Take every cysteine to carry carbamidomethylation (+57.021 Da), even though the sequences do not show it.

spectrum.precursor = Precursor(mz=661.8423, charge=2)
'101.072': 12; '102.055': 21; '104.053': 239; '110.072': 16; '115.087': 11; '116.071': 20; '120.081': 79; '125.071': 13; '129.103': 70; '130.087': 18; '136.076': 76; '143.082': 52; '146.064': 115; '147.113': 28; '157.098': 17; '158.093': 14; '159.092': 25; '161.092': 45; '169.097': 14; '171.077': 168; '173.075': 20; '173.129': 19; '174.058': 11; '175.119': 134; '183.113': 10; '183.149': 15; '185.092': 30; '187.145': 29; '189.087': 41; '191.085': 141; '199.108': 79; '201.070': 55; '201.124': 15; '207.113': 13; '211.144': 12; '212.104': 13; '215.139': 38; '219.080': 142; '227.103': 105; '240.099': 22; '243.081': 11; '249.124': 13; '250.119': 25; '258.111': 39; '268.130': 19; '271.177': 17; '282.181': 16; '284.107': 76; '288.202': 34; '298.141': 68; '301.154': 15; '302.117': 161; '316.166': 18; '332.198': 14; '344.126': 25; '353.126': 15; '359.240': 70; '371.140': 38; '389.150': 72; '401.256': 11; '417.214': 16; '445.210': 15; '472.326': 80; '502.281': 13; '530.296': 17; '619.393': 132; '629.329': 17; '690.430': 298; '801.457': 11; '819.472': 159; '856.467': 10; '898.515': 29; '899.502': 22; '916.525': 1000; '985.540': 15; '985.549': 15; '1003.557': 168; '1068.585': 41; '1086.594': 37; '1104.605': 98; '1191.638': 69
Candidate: MSTSPEAFLALR - 99%
Modifications: none
Calculated monoisotopic mass: 1321.6700 Da
Precursor error: +0.0 ppm
Share of listed intensity explained: 78%
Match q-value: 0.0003
Protein's organism: Homo sapiens
Precursor neutral mass: 1321.670 Da
Assignments:
102.055,E immonium
104.053,M immonium
120.081,F immonium
157.098,int(SP-CO)
158.093,y1-NH3
161.092,int(ST-CO)
171.077,int(ST-H2O)
175.119,y1
185.092,int(SP)
189.087,int(ST)
191.085,a2
199.108,int(PE-CO)
201.070,b2-H2O
219.080,b2
227.103,int(PE)
271.177,y2-NH3
288.202,y2
298.141,int(PEA)
302.117,b3-H2O
332.198,int(AFL)
359.240,y3
389.150,b4-H2O
445.210,int(PEAF)
472.326,y4
502.281,y9++
619.393,y5
629.329,int(PEAFLA)
690.430,y6
801.457,y7-H2O
819.472,y7
898.515,y8-H2O
899.502,y8-NH3
916.525,y8
985.549,y9-H2O
1003.557,y9
1086.594,y10-H2O
1104.605,y10
1191.638,y11

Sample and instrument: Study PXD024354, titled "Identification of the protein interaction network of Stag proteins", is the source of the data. The sample was taken from Homo sapiens. The sample: strain: HCT116 RAD21-mAID-mClover OsTIR1; material: chromatin-bound protein immunoprecipitate. Digestion protease: trypsin. Recorded on Q Exactive. Processing: isotope clusters collapsed and converted to charge 1; other peaks left as measured.